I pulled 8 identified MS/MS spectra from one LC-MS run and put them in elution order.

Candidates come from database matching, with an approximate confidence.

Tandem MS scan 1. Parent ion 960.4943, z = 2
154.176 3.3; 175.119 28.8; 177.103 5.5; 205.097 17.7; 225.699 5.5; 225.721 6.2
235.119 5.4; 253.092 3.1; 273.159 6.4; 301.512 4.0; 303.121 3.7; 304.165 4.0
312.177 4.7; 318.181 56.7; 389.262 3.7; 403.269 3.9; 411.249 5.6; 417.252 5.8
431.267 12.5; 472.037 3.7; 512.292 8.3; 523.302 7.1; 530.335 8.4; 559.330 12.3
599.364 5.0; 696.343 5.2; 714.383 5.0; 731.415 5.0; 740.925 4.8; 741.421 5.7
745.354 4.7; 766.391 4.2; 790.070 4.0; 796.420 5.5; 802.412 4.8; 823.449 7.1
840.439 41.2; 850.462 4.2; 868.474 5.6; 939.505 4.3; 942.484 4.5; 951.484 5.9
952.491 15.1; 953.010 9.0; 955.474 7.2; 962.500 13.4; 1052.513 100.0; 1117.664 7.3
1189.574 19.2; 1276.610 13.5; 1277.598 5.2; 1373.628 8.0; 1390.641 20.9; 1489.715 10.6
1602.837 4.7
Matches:
1) GFLIVNSHPDGAAETVHR [very high, 99%]
Modifications: none
Theoretical neutral mass: 1918.9650 Da
Backbone bonds with an ion: 13 of 17
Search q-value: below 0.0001
Fragment matches: 175.119 [y1], 177.103 [a2], 205.097 [b2], 235.119 [int HP], 312.177 [y2], 318.181 [b3], 403.269 [a4], 411.249 [y3], 431.267 [b4], 512.292 [y4], 530.335 [b5], 696.343 [b14-NH3 2+], 714.383 [b7-NH3], 731.415 [b7], 745.354 [y14 2+], 766.391 [y7-NH3], 840.439 [y8], 850.462 [b8-H2O], 868.474 [b8], 951.484 [prec-H2O 2+], 955.474 [y9], 1052.513 [y10], 1189.574 [y11], 1276.610 [y12], 1373.628 [y13-NH3], 1390.641 [y13], 1489.715 [y14]

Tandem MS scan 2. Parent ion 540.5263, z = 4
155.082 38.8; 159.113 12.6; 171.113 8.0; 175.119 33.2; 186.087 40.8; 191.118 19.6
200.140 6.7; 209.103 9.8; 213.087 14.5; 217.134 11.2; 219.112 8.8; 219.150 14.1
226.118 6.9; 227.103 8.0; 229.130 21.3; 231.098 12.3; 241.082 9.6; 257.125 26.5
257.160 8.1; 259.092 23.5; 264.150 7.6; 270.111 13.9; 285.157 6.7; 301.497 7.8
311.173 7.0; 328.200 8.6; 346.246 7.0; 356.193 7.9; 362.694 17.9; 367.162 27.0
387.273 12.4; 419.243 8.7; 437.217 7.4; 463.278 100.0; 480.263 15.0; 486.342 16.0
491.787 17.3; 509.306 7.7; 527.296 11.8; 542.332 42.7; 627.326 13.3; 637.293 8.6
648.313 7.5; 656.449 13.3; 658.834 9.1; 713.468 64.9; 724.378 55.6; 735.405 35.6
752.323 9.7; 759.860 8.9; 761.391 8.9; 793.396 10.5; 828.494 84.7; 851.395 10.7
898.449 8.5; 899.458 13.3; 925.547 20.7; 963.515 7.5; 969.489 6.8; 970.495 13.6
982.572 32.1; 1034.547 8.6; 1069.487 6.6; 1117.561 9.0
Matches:
1) AGGAVAFVDAEHALDPEYAKK [high, 90%]
Modifications: none
Theoretical neutral mass: 2158.0695 Da
Backbone bonds with an ion: 9 of 20
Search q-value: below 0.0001
Fragment matches: 186.087 [b3], 229.130 [a4], 257.125 [b4], 328.200 [a5], 346.246 [y3], 356.193 [b5], 509.306 [y4], 735.405 [y6], 793.396 [y14 2+], 963.515 [y8], 1034.547 [y9]

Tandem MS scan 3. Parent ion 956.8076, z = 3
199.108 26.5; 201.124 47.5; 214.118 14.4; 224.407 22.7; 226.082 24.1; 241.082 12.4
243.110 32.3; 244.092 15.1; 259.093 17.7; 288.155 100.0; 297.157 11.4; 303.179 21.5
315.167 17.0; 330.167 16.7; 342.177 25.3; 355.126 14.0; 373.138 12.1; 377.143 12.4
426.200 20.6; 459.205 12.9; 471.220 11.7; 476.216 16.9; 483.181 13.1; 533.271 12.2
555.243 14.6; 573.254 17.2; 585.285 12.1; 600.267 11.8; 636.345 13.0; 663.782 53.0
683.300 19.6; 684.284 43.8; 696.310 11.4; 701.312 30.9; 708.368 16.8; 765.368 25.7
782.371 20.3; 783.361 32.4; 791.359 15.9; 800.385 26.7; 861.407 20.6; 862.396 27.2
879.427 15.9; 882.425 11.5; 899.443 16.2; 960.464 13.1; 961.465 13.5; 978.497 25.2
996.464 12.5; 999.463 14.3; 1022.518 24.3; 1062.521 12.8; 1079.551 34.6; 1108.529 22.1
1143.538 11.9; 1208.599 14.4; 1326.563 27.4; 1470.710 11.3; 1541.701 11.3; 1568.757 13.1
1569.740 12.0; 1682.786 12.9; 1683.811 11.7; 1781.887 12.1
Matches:
1) SLEENQVVNFDVTQGPKGPQAENVTPA [high, 90%]
Modifications: none
Theoretical neutral mass: 2867.3937 Da
Backbone bonds with an ion: 8 of 26
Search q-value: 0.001
Fragment matches: 201.124 [b2], 288.155 [y3], 297.157 [int PQA], 315.167 [int NVT], 330.167 [b3], 342.177 [int NQV], 355.126 [int EEN-H2O], 373.138 [int EEN], 426.200 [int PQAE], 459.205 [b4], 471.220 [int ENQV], 476.216 [int VNFD], 555.243 [b5-H2O], 573.254 [b5], 683.300 [b6-H2O], 684.284 [b6-NH3], 701.312 [b6], 782.371 [b7-H2O], 783.361 [b7-NH3], 800.385 [b7], 882.425 [b8-NH3], 899.443 [b8], 996.464 [b9-NH3], 1143.538 [b10-NH3]

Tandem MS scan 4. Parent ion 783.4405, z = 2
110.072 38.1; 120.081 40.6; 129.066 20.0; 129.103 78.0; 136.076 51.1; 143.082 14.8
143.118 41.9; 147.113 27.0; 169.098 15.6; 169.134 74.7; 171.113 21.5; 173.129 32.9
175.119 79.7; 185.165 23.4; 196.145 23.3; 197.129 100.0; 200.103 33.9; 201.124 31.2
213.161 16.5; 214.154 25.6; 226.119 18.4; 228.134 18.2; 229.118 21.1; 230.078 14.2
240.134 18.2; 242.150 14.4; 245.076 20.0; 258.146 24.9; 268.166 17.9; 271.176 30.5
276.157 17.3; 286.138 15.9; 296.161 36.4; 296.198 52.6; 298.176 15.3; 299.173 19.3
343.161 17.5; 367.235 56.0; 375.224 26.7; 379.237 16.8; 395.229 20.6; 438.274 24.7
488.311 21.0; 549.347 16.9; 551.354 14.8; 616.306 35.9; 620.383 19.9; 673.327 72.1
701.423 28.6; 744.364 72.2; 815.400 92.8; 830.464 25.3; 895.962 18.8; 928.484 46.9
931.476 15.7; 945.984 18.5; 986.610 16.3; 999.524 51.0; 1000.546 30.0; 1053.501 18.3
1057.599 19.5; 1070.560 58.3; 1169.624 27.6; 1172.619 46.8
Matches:
1) SLPVVAALAAGGPASER [very high, 99%]
Modifications: none
Theoretical neutral mass: 1564.8573 Da
Backbone bonds with an ion: 11 of 16
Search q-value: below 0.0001
Fragment matches: 173.129 [a2], 175.119 [y1], 200.103 [int AAG], 201.124 [b2], 226.119 [int GPA], 242.150 [int VAA], 296.198 [int PVV], 298.176 [b3], 367.235 [int PVVA], 379.237 [b4-H2O], 438.274 [int PVVAA], 551.354 [int PVVAAL], 616.306 [y6], 620.383 [b7-H2O], 673.327 [y7], 744.364 [y8], 815.400 [y9], 928.484 [y10], 999.524 [y11], 1070.560 [y12], 1169.624 [y13]

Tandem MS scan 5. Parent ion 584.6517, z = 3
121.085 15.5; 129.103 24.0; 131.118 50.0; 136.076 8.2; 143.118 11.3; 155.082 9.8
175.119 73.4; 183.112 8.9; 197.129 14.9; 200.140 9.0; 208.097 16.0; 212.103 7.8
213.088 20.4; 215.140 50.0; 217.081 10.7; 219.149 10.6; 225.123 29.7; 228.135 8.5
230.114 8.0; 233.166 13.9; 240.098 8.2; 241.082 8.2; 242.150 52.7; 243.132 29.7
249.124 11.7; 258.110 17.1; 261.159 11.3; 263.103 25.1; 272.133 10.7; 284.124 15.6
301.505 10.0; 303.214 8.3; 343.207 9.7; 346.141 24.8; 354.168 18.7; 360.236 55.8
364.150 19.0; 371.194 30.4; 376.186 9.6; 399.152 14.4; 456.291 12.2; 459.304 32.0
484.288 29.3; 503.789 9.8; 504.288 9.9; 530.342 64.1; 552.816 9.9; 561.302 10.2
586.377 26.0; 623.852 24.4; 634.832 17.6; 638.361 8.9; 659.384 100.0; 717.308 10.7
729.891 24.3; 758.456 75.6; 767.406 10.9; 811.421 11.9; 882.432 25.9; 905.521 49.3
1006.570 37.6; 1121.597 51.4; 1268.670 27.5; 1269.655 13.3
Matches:
1) IQELFDTFVEAVGKR [very high, 99%]
Modifications: none
Theoretical neutral mass: 1750.9254 Da
Backbone bonds with an ion: 13 of 14
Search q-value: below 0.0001
Fragment matches: 175.119 [y1], 215.140 [int EL-CO], 217.081 [int DT], 225.123 [b2-NH3], 228.135 [int AVG], 230.114 [int QE-CO], 233.166 [int LF-CO], 240.098 [int QE-H2O], 242.150 [b2], 243.132 [int EL], 249.124 [int TF], 258.110 [int QE], 261.159 [int LF], 263.103 [int FD], 303.214 [y2], 343.207 [y3-NH3], 346.141 [int FDT-H2O], 354.168 [b3-NH3], 360.236 [y3], 364.150 [int FDT], 371.194 [b3], 376.186 [int LFD], 459.304 [y4], 503.789 [y9 2+], 504.288 [y9 2+ isotope], 530.342 [y5], 561.302 [y10 2+], 634.832 [y11 2+], 659.384 [y6], 758.456 [y7], 811.421 [y14-NH3 2+], 905.521 [y8], 1006.570 [y9], 1121.597 [y10], 1268.670 [y11]

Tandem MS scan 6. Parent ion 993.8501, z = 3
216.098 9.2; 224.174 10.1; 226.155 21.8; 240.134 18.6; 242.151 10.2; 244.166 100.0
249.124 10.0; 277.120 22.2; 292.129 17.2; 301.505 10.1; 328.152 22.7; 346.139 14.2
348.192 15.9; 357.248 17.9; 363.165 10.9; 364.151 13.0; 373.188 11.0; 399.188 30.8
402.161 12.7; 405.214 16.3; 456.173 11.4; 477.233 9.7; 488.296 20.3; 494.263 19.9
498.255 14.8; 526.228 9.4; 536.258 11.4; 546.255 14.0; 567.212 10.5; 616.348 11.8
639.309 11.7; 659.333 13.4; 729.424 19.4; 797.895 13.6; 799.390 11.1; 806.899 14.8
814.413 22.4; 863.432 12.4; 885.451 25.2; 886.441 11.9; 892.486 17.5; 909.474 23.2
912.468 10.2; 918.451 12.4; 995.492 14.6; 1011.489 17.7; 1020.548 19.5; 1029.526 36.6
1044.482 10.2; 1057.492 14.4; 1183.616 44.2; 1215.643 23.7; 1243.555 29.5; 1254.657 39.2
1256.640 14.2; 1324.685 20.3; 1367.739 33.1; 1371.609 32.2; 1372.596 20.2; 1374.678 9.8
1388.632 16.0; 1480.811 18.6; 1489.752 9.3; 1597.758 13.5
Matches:
1) TVFESIHAGDADQKLLAYQYLQMLPK [very high, 99%]
Modifications: none
Theoretical neutral mass: 2978.5212 Da
Backbone bonds with an ion: 18 of 25
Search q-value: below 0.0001
Fragment matches: 226.155 [y2-H2O], 242.151 [int LQ], 244.166 [y2], 249.124 [int FE-CO], 277.120 [int FE], 292.129 [int YQ], 346.139 [int FES-H2O], 348.192 [b3], 357.248 [y3], 363.165 [int AYQ], 364.151 [int FES], 373.188 [int LQM], 405.214 [int QYL], 477.233 [b4], 488.296 [y4], 526.228 [int AYQY], 546.255 [b5-H2O], 616.348 [y5], 659.333 [b6-H2O], 729.424 [y6], 797.895 [b15-H2O 2+], 806.899 [b15 2+], 814.413 [b7], 863.432 [b16 2+], 885.451 [b8], 892.486 [y7], 1020.548 [y8], 1057.492 [b10], 1183.616 [y9], 1243.555 [b12], 1254.657 [y10], 1367.739 [y11], 1371.609 [b13], 1480.811 [y12]

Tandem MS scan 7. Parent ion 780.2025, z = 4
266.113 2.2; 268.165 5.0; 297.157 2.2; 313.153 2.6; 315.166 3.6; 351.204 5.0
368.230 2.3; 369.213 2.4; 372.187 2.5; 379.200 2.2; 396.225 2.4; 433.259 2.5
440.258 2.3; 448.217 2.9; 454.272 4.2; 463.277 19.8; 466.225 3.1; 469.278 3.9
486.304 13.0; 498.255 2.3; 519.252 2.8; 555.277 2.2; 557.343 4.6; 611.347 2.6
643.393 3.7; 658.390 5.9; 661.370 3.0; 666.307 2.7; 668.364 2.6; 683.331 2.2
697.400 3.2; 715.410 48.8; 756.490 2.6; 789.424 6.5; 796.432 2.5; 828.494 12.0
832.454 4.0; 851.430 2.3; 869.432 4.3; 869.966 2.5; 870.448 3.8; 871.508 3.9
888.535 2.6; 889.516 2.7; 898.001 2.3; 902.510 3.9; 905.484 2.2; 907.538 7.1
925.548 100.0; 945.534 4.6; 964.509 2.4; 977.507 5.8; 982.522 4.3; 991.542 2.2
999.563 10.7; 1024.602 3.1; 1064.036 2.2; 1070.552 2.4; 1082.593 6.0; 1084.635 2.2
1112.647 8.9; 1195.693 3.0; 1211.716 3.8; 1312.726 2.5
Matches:
1) SVQGPLSAELPLPVHVLDQIVPIGTAPLTR [high, 90%]
Modifications: none
Theoretical neutral mass: 3116.7598 Da
Backbone bonds with an ion: 10 of 29
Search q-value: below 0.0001
Fragment matches: 268.165 [int GPL], 297.157 [b3-H2O], 315.166 [b3], 369.213 [int PLSA], 372.187 [b4], 396.225 [int QGPL], 433.259 [int PVHV], 454.272 [y9-H2O 2+], 463.277 [y9 2+], 469.278 [y4-NH3], 486.304 [y4], 498.255 [int PLSAE], 557.343 [y5], 643.393 [int PLPVHV], 658.390 [y6], 661.370 [int PVHVLD], 697.400 [y7-H2O], 715.410 [y7], 828.494 [y8], 851.430 [b9-H2O], 869.432 [b9], 907.538 [y9-H2O], 925.548 [y9], 964.509 [b10-H2O], 982.522 [b10]

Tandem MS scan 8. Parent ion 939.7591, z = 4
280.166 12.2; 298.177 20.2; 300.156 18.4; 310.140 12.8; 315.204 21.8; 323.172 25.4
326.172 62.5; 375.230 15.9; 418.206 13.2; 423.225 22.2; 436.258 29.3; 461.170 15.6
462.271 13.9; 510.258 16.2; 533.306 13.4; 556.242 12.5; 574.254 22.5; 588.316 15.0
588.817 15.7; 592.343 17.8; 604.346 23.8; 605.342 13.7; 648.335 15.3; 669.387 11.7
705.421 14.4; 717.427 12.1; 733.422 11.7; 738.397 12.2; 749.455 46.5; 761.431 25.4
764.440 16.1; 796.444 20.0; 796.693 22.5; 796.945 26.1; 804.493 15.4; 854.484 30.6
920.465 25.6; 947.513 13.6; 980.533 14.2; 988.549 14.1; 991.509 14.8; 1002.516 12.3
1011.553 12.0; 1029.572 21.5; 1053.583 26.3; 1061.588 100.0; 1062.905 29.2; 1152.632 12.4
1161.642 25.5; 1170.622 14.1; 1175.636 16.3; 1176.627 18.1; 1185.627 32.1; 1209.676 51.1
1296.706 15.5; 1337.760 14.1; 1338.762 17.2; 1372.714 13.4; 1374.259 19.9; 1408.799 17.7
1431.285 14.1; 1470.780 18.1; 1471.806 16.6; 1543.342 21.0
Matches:
1) TM(ox)PDLPPQIGVLVELDKADADLAKGVAQHIAAFAPK [high, 90%]
Modifications: oxidation on M2
Theoretical neutral mass: 3754.9968 Da
Backbone bonds with an ion: 17 of 35
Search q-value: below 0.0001
Fragment matches: 298.177 [y3-NH3], 300.156 [int ADL], 315.204 [y3], 323.172 [int PPQ], 326.172 [int PDL], 423.225 [int PDLP], 436.258 [int LPPQ], 461.170 [b4], 462.271 [y4], 510.258 [b5-CH4SO], 533.306 [y5], 556.242 [b5-H2O], 574.254 [b5], 592.343 [int PPQIGV], 604.346 [y6], 605.342 [y12 2+], 648.335 [int PDLPPQ], 669.387 [y13 2+], 717.427 [y7], 854.484 [y8], 947.513 [y19 2+], 1011.553 [y20 2+], 1053.583 [y10], 1061.588 [y31 3+], 1152.632 [y11], 1209.676 [y12], 1337.760 [y13], 1338.762 [y13 isotope], 1374.259 [y27 2+], 1408.799 [y14], 1543.342 [y30 2+]

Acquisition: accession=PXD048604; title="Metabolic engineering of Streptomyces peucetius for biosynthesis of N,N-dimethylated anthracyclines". The origin of the sample is Streptomyces peucetius subsp. caesius. The peptides result from digestion with trypsin. Setup: Q Exactive HF, HCD.